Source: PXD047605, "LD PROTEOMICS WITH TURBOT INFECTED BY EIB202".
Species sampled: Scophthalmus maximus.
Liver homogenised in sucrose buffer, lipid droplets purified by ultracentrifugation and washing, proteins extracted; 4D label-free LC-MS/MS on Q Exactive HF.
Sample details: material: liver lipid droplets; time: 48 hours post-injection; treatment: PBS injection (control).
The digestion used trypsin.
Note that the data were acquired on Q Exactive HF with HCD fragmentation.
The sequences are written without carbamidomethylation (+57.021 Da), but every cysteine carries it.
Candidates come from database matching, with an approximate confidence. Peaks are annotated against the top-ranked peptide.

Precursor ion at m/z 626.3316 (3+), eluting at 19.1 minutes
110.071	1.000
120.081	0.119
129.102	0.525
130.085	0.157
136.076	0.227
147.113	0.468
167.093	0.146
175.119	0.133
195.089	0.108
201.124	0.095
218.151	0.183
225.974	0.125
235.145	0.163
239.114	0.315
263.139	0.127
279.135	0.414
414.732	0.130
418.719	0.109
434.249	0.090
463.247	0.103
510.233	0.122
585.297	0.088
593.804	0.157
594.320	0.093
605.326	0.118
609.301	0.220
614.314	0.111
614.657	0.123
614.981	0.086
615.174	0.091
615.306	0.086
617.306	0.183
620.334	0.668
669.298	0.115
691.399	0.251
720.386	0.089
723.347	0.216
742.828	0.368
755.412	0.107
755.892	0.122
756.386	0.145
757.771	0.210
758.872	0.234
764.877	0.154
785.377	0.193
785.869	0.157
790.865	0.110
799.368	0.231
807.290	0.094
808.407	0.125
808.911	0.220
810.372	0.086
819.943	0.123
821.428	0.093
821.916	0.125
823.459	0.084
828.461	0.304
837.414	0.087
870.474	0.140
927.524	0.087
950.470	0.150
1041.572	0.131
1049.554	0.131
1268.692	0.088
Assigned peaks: 147.113 -> y1 +K; 218.151 -> y2 +A; 691.399 -> y7; 828.461 -> y8 +H; 414.732 -> y8 2+; 927.524 -> y9 +V; 1041.572 -> y10 +N; 1268.692 -> y12 +NL; 755.412 -> y15 2+ +AAV; 819.943 -> y16 2+ +E; 870.474 -> y17 2+ +T; 239.114 -> b2 +HT; 510.233 -> b5 +EAA; 609.301 -> b6 +V; 723.347 -> b7 +N; 418.719 -> b8 2+ +L; 950.470 -> b9 +N; 1049.554 -> b10 +V; 593.804 -> b11 2+ +H; 129.102 -> y1-H2O; 130.085 -> y1-NH3; 201.124 -> y2-NH3; 585.297 -> b11-NH3 2+; 764.877 -> b15-H2O 2+; 821.428 -> b16-H2O 2+; 821.916 -> b16-NH3 2+; 620.334 -> precursor-H2O 3+; 110.071 -> imm(H)
What it could be:
1. HTEAAVNLNVHATSTLAK (99%)
Mods: none | Formula: C80H133N25O27 | Matched intensity: 54% | Bond coverage: 12 of 17 | Neutral mass: 1875.973 Da | Residues the ladder does not order: A12-L16